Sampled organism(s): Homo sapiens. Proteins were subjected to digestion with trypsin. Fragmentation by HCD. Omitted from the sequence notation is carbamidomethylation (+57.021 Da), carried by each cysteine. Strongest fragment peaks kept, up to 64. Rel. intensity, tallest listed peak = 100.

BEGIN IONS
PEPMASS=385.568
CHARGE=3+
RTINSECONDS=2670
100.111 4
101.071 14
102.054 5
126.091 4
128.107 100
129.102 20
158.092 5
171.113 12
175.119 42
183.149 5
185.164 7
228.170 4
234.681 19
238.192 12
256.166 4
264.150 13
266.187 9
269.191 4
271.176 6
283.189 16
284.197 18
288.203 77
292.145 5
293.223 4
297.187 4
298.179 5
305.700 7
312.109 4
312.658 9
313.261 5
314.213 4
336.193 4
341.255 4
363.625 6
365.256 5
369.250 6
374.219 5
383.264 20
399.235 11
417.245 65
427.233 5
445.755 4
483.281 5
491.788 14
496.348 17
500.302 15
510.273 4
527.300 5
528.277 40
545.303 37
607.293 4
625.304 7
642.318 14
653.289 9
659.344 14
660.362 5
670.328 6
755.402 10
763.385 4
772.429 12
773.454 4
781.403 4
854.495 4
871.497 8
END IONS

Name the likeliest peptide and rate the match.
{"(ac)-IKVLNQELR": "99%"}

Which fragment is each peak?
101.071 Imm-Q, 102.054 Imm-E, 128.107 a1, 158.092 y1-NH3, 175.119 y1, 228.170 KV internal, 264.150 y4-H2O++, 266.187 b2-H2O, 271.176 y2-NH3, 284.197 b2, 288.203 y2, 297.187 b5-NH3++, 305.700 b5++, 341.255 KVL internal, 365.256 b3-H2O, 383.264 b3, 399.235 y3-H2O, 417.245 y3, 491.788 y8-NH3++, 496.348 b4, 500.302 y8++, 528.277 y4-NH3, 545.303 y4, 642.318 y5-NH3, 659.344 y5, 755.402 y6-NH3, 772.429 y6, 871.497 y7

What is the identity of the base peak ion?
m/z 128.107 is identified as a1, representing the first residue (I), charge 1+, minus CO.

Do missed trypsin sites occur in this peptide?
Yes, 1; the enzyme did not cut after K2.